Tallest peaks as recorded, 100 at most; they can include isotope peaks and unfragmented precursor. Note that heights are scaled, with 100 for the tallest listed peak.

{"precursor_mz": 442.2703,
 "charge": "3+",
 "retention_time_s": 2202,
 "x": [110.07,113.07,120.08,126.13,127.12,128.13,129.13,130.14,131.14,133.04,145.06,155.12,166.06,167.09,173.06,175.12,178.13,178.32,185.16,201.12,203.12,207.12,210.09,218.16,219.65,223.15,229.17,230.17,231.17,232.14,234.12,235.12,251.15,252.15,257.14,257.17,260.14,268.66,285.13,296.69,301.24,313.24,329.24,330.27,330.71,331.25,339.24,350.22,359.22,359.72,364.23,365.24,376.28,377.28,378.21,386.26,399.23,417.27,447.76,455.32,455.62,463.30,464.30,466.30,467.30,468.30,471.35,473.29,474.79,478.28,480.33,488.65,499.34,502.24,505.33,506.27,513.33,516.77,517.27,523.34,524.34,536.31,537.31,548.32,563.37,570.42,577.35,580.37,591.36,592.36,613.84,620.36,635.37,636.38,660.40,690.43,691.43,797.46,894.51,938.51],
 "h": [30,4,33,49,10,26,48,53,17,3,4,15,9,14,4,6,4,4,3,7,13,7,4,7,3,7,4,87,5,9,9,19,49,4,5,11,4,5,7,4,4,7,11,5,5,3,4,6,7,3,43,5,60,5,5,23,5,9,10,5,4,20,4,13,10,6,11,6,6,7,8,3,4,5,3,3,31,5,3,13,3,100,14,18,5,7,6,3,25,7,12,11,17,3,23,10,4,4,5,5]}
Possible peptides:
1. LHIVQVVC[+57.0215]K[+229.1629], 99%
Elemental formula: C57[13C]4H106N15[15N]O14S
Matched intensity: 57%
Bond coverage: 7 of 8
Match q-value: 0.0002
Observed mass: 1323.789 Da
Residues the ladder does not order: L1-H2
Fragment matches:
376.28 → y1
536.31 → y2
268.66 → y2++
635.37 → y3
251.15 → b2
364.23 → b3
463.30 → b4
591.36 → b5
690.43 → b6
260.14 → y2-NH3++
223.15 → a2
563.37 → a5
350.22 → int HIV
478.28 → int HIVQ
110.07 → imm(H)
133.04 → imm(C(cam))
230.17 → intact tag
126.13 → tag reporter
127.12 → tag reporter
128.13 → tag reporter
129.13 → tag reporter
130.14 → tag reporter
131.14 → tag reporter
231.17 → intact tag isotope
252.15 → b2 isotope
365.24 → b3 isotope
377.28 → y1 isotope
464.30 → b4 isotope
537.31 → y2 isotope
592.36 → b5 isotope
636.38 → y3 isotope
691.43 → b6 isotope

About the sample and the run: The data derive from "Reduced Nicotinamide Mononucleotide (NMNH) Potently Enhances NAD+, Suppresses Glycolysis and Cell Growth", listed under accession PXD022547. The biological material was derived from Homo sapiens. Conditions of this sample: material: cultured cells. Proteolytic enzyme: trypsin. Setup: Orbitrap Fusion Lumos, HCD.